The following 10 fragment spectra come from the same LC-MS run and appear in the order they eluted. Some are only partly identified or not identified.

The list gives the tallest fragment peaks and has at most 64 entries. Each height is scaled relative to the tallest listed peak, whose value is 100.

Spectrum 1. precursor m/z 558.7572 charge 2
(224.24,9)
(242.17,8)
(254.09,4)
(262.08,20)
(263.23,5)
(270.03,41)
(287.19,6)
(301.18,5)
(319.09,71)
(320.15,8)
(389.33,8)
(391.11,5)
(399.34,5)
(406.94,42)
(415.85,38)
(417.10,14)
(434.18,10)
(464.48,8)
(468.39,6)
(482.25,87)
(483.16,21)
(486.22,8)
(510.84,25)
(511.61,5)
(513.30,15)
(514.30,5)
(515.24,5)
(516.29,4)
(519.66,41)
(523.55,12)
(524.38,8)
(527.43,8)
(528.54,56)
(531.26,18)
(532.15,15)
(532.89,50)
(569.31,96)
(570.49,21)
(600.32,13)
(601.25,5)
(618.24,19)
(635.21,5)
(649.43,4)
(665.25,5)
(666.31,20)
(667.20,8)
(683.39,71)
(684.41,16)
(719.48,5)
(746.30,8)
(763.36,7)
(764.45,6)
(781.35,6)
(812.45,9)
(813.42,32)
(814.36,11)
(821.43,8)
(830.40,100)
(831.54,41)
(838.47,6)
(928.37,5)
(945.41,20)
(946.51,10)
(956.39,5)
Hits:
1. K(carb)DFNSYGSR | 0.55
2. (carb)-KDFNSYGSR | 0.35
The fragments leave the site open.
Annotation for the leading candidate:
- 262.08: y2
- 319.09: y3
- 482.25: y4
- 569.31: y5
- 683.39: y6
- 830.40: y7
- 415.85: y7++
- 945.41: y8
- 287.19: b2
- 434.18: b3
- 635.21: b5
- 301.18: y3-H2O
- 665.25: y6-H2O
- 666.31: y6-NH3
- 812.45: y7-H2O
- 928.37: y8-NH3
- 270.03: b2-NH3
- 417.10: b3-NH3
- 531.26: b4-NH3
- 618.24: b5-NH3
- 781.35: b6-NH3
- 838.47: b7-NH3
- 483.16: y4 isotope
- 570.49: y5 isotope
- 667.20: y6-NH3 isotope
- 684.41: y6 isotope
- 831.54: y7 isotope
- 946.51: y8 isotope

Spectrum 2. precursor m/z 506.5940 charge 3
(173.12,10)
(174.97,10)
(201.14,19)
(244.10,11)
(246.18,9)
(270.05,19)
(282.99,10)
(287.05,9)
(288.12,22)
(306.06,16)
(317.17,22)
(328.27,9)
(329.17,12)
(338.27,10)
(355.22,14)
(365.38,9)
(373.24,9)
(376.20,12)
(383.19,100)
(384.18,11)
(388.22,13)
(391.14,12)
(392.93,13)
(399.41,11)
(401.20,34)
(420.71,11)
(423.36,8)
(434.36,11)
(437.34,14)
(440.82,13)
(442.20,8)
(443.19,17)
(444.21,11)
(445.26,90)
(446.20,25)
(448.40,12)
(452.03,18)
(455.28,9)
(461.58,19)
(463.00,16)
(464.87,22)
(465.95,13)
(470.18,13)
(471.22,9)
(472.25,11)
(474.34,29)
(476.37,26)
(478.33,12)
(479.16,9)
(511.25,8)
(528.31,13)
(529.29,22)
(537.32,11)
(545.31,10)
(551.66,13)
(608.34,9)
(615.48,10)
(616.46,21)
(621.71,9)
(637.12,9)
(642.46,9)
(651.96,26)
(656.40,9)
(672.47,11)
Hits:
1. TNSLISGDNK(carb)GAAAR | 0.85
2. other | 0.15
PTMs: carbamylation on K10
Bond coverage: 9 of 14
Annotation:
- 246.18: y2
- 317.17: y3
- 388.22: y4
- 445.26: y5
- 423.36: y8++
- 608.34: y12++
- 651.96: y13++
- 529.29: b5
- 537.32: b10++
- 672.47: b14++
- 511.25: b5-H2O
- 446.20: y5 isotope

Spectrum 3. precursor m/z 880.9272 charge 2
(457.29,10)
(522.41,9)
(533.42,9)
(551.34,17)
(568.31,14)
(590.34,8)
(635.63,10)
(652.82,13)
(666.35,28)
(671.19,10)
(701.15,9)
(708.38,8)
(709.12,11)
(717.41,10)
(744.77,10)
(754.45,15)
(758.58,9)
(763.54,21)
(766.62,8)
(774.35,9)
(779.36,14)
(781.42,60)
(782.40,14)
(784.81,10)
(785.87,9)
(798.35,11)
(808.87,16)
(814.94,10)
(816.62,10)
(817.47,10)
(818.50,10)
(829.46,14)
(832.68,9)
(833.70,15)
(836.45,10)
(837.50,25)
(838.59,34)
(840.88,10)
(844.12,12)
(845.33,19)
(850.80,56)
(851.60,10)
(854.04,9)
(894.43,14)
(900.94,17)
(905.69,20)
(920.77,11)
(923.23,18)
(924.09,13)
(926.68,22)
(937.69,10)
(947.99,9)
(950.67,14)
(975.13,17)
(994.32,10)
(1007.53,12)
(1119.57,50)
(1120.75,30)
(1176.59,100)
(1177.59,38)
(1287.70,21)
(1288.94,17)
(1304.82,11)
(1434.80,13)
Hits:
1. K(carb)GVEQGPQIDDEQFK | 0.85
2. other | 0.15
PTMs: carbamylation on K1
Bond coverage: 8 of 14
Annotation:
- 551.34: y4
- 666.35: y5
- 781.42: y6
- 894.43: y7
- 1119.57: y9
- 1176.59: y10
- 652.82: y11++
- 717.41: y12++
- 457.29: b4
- 568.31: b5-NH3
- 782.40: y6 isotope
- 1120.75: y9 isotope
- 1177.59: y10 isotope

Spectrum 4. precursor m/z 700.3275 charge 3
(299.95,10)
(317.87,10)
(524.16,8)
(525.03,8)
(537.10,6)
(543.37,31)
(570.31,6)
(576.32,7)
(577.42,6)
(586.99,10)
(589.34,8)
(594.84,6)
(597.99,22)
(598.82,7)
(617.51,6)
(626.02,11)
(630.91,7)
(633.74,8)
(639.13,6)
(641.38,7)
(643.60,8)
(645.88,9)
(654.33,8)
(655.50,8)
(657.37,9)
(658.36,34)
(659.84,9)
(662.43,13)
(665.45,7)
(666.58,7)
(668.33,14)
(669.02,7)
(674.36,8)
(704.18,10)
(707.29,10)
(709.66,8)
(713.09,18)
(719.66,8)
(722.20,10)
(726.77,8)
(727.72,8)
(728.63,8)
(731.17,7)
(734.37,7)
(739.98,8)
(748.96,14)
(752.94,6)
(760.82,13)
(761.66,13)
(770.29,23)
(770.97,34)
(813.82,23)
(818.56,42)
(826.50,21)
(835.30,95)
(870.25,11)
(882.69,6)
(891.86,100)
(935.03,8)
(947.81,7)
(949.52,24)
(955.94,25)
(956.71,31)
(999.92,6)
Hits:
1. TSELEDTEFSSFHSGVK(carb)R | 0.70
2. other | 0.30
Annotation:
- 589.34: y5
- 524.16: y9++
- 597.99: y10++
- 662.43: y11++
- 713.09: y12++
- 770.29: y13++
- 835.30: y14++
- 891.86: y15++
- 594.84: y15+++
- 955.94: y16++
- 570.31: b10++
- 657.37: b6-H2O

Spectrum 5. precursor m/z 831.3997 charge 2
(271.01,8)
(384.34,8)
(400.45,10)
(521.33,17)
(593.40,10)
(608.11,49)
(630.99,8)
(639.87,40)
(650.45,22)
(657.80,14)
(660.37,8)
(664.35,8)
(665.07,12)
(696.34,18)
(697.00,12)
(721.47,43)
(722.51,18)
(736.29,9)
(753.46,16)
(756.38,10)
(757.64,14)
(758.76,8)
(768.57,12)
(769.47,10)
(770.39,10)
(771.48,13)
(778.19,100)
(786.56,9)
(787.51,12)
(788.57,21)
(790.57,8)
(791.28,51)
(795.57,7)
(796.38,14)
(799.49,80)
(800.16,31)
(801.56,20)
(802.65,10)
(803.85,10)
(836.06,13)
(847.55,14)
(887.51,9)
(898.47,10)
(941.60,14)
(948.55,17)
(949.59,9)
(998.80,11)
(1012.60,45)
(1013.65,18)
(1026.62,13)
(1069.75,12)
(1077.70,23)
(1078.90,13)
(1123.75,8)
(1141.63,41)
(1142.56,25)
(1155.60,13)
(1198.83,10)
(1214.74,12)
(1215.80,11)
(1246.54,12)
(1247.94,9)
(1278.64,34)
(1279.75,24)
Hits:
1. (carb)-LNIHEYQGAELM(ox)GK | 0.85
2. other | 0.15
PTMs: carbamylation on the N-terminus and oxidation on M12
Bond coverage: 7 of 13
Annotation:
- 593.40: y5
- 664.35: y6
- 721.47: y7
- 1012.60: y9
- 1141.63: y10
- 1278.64: y11
- 639.87: y11++
- 753.46: y13++
- 384.34: b3
- 521.33: b4
- 650.45: b5
- 941.60: b7
- 1069.75: b9
- 1123.75: y10-H2O
- 795.57: b6-H2O
- 796.38: b6-NH3
- 722.51: y7 isotope
- 1013.65: y9 isotope
- 1142.56: y10 isotope
- 1279.75: y11 isotope

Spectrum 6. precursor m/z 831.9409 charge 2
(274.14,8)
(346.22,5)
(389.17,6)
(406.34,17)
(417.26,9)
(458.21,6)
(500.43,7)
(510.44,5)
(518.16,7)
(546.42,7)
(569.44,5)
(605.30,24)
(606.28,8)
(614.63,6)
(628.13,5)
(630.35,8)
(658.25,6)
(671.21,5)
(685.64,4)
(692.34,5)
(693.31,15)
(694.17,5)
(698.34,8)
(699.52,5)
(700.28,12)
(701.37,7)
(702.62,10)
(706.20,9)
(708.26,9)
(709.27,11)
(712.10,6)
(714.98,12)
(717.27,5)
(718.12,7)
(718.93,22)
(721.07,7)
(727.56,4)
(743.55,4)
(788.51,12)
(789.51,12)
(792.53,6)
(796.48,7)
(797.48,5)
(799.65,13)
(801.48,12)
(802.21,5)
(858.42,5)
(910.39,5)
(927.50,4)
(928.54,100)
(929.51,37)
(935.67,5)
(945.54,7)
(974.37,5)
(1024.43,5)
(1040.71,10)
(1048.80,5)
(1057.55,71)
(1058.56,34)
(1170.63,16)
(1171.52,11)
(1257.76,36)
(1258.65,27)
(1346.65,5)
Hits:
1. YAK(carb)SIEPILSEDVR | 0.80
2. (carb)-YAKSIEPILSEDVR | 0.10
The fragments leave the site open.
Annotation for the leading candidate:
- 274.14: y2
- 518.16: y4
- 605.30: y5
- 928.54: y8
- 1057.55: y9
- 1170.63: y10
- 1257.76: y11
- 714.98: y12++
- 406.34: b3
- 606.28: b5
- 945.54: b8
- 700.28: y6-H2O
- 717.27: b6-H2O
- 927.50: b8-H2O
- 929.51: y8 isotope
- 1171.52: y10 isotope
- 1258.65: y11 isotope

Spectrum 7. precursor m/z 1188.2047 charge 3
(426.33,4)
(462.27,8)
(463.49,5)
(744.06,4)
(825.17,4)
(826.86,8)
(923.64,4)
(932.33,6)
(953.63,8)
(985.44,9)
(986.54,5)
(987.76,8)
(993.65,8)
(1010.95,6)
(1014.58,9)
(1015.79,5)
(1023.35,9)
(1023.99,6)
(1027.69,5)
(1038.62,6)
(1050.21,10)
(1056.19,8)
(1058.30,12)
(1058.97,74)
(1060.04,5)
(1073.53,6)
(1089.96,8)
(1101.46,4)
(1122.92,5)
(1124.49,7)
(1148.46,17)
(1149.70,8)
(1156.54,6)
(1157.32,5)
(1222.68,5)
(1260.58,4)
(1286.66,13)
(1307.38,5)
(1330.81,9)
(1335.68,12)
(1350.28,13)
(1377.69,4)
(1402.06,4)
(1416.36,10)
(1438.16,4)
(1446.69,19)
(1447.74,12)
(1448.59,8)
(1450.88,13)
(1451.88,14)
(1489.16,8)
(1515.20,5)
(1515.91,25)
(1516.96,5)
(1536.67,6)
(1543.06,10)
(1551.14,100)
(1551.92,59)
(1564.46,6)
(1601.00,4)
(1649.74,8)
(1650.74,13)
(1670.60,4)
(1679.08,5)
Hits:
1. LSGDDVGELHYHYYPVQ(deam)AAPVEQEMAEAPSAST | 0.65
2. other | 0.35
Annotation:
- 462.27: y5
- 1446.69: y14
- 744.06: b13++
- 1649.74: b14
- 923.64: b16++
- 987.76: b17++
- 1058.97: b19++
- 1350.28: b24++
- 1515.91: b27++
- 1551.14: b28++
- 1679.08: b31++
- 1014.58: b18-H2O++
- 1050.21: b19-H2O++
- 1023.35: b10 or b18++
- 1447.74: y14 isotope

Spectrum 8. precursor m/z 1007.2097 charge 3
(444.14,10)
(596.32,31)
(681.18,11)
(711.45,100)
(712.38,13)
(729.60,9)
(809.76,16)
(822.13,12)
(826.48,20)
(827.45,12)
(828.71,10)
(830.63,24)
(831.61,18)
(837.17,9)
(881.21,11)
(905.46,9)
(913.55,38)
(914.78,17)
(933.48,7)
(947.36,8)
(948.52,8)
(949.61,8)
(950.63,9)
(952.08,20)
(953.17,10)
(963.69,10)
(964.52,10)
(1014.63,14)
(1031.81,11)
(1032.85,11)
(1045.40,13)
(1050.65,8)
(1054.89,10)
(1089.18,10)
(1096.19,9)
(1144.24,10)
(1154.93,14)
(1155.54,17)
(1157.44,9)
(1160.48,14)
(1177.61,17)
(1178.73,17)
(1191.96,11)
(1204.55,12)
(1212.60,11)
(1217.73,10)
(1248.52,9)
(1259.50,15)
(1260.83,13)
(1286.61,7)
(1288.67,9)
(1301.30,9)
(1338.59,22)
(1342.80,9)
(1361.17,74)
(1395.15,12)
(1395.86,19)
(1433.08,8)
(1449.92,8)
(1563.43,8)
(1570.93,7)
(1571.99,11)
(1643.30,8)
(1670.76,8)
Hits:
1. LPGEAQPPQLEVTPITK(carb)YTSDPGLVLGR | 0.90
PTMs: carbamylation on K17
Bond coverage: 13 of 27
Annotation:
- 711.45: y7
- 826.48: y8
- 913.55: y9
- 1014.63: y10
- 1177.61: y11
- 1449.92: y13
- 830.63: y15++
- 881.21: y16++
- 1212.60: y22++
- 596.32: b6
- 729.60: b14++
- 1570.93: b15
- 1288.67: b24++
- 1338.59: b25++
- 1395.15: b26++
- 1342.80: b13-H2O
- 712.38: y7 isotope
- 827.45: y8 isotope

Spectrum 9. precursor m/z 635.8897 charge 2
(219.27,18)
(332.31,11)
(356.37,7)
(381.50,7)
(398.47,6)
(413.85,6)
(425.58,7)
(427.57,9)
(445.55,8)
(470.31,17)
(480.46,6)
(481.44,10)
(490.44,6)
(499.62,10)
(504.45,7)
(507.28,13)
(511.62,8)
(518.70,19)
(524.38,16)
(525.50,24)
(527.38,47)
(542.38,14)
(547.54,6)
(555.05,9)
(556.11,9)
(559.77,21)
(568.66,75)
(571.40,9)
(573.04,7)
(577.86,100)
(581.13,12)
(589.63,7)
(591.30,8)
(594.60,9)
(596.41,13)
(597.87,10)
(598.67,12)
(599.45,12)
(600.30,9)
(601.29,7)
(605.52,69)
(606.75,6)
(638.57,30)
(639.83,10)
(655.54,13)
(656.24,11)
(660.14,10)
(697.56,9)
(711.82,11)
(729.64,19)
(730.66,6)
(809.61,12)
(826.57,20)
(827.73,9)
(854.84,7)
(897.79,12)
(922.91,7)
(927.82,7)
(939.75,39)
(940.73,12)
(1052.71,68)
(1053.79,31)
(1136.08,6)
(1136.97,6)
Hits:
1. IGNASVIK(carb)LLTV | 0.90
PTMs: carbamylation on K8
Bond coverage: 6 of 11
Annotation:
- 219.27: y2
- 332.31: y3
- 445.55: y4
- 729.64: y6
- 356.37: b4
- 542.38: b6
- 655.54: b7
- 826.57: b8
- 413.85: b8++
- 939.75: b9
- 1052.71: b10
- 524.38: b6-H2O
- 809.61: b8-NH3
- 730.66: y6 isotope
- 827.73: b8 isotope
- 940.73: b9 isotope
- 1053.79: b10 isotope

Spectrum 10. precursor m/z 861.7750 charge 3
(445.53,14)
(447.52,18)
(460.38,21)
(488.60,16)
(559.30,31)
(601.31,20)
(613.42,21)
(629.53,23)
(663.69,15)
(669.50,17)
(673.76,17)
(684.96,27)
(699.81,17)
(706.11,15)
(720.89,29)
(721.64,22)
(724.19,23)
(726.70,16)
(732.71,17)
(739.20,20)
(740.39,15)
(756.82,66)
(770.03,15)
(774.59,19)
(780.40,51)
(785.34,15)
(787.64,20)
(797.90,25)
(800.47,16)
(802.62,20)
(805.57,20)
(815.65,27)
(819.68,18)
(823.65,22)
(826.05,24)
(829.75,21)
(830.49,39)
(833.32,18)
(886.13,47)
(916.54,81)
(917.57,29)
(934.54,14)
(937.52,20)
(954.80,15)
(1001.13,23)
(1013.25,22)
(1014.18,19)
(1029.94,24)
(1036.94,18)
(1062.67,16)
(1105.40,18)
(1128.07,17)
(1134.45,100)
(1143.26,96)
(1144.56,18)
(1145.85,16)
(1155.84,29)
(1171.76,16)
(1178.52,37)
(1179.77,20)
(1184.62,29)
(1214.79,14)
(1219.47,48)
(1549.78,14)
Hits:
1. DIAPDGK(carb)TLAETNANLDEIVELAK | 0.35
2. other | 0.65
Annotation:
- 460.38: y4
- 559.30: y5
- 916.54: y8
- 1214.79: y11
- 815.65: y15++
- 1036.94: y19++
- 1178.52: y22++
- 823.65: y23+++
- 720.89: b14++
- 1013.25: b19++
- 1062.67: b20++
- 1219.47: b23++
- 937.52: b9-NH3
- 917.57: y8 isotope

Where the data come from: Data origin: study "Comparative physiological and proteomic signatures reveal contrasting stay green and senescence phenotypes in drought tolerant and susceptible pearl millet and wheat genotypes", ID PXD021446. Species in the dataset: Triticum aestivum and [Pennisetum] glaucum subsp. monodii. Comparative physiological and proteomic study of drought stress responses in drought-tolerant and susceptible genotypes of pearl millet (843-22B, ICTP8203) and wheat (White Fife, TRI 5630). Roots, leaves and seeds were collected from well-watered control and drought-stressed plants with four biological replicates per condition to define stay-green and senescence proteome signatures. SDS/phenol protein extraction, SDS-PAGE pre-fractionation, in-gel trypsin digestion; 1 µg peptides on EASY-Spray C18 50 cm column, 90 min gradient, nESI-MS/MS on LTQ Orbitrap Elite, top-20 CID data-dependent acquisition; NSAF label-free quantification. Sample details: extract: total protein, SDS-PAGE pre-fractionated, in-gel tryptic digest. Protease used: trypsin. Instrument: LTQ Orbitrap Elite; fragmentation: CID. Fragment tolerance: 0.5 m/z.